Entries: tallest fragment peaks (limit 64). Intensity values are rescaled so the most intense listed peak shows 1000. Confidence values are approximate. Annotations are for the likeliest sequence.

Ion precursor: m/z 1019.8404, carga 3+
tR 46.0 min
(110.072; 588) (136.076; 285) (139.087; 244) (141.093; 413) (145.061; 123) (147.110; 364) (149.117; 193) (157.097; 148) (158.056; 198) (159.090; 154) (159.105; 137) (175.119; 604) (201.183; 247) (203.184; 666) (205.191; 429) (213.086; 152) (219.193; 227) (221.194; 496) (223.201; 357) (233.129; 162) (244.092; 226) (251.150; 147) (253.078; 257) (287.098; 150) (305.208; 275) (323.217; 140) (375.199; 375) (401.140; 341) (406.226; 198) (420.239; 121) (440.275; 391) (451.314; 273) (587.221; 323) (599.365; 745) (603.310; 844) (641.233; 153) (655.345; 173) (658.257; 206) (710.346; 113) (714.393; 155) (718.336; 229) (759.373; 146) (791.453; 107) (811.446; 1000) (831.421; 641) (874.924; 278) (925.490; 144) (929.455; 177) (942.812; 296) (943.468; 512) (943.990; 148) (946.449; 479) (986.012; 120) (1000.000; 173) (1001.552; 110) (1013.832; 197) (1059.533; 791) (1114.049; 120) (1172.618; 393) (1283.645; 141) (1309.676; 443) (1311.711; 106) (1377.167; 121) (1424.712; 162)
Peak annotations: 175.119: y1+, 375.199: y3+, 603.310: y5+, 718.336: y6+, 831.421: y7+, 946.449: y8+, 1059.533: y9+, 1172.618: y10+, 1309.676: y11+, 655.345: y11++, 1424.712: y12+, 942.812: y22+++, 145.061: b2+, 710.346: b11++, 874.924: b14++, 1000.000: b16++, 1114.049: b18++, 1013.832: parent-H2O+++, 251.150: int(HL), 110.072: immonium H, 136.076: immonium Y
ID: SGSPYGGDK[iTRAQ8plex]EHTLDHLLDLDVEAER
Confidence: 0.99
Mods: an iTRAQ 8-plex tag on K9; Elemental formula: C124[13C]7H205N36[15N]O47; Calculated monoisotopic mass: 3056.4994 Da; Mass error: -0.0 ppm; Matched intensity: 40%; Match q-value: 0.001; Protein: FAD-binding PCMH-type domain-containing protein (C7M84_017304, A0A3R7PZQ0); Protein's organism: Penaeus vannamei; Residues the ladder does not order: S1-G2, P4-H11, T12-L13, V21-E22, A23-E24

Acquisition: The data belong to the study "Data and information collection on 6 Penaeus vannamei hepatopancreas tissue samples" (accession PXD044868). Sample from Penaeus vannamei. Proteolysis was carried out with trypsin. The experiment used Q Exactive HF as its mass spectrometer.